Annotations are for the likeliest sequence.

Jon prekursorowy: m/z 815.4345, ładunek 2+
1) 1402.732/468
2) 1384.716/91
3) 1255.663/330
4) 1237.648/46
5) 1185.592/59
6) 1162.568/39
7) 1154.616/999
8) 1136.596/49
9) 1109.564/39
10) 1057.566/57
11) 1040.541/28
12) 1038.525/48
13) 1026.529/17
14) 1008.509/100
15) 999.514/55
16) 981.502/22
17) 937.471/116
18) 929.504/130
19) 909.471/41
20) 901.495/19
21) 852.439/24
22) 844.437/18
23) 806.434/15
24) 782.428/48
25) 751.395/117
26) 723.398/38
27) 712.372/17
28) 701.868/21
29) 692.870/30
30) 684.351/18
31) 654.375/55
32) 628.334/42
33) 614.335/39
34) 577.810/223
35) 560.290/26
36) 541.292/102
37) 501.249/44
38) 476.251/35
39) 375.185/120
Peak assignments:
  541.292 y4
  654.375 y5
  782.428 y6
  929.504 y7
  1057.566 y8
  1154.616 y9
  577.810 y9²⁺
  1255.663 y10
  628.334 y10²⁺
  1402.732 y11
  701.868 y11²⁺
  476.251 b4
  1040.541 y8-NH3
  1237.648 y10-H2O
  1384.716 y11-H2O
  692.870 y11-H2O²⁺
  806.434 precursor-H2O²⁺
  501.249 int PQFQ
  614.335 int PQFQL
  751.395 int PQFQLH
Sequence: NIFTPQFQLHWAK
ID confidence: confident
Runners-up: none
Formula: C79H112N20O18
Calculated mass: 1628.8463 Da
Error: +5.0 ppm
Matched intensity: 77%
Bond coverage: 8 of 12
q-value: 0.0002
Stretches of unproven order: N1-I2, H10-K13

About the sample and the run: In terms of species, the sample is from Arabidopsis thaliana. The sample: strain: Col-0; time: 2.5 weeks growth; medium: soil, 16 hour photoperiod. Peptides were generated by digestion with trypsin. Source instrument: Q Exactive.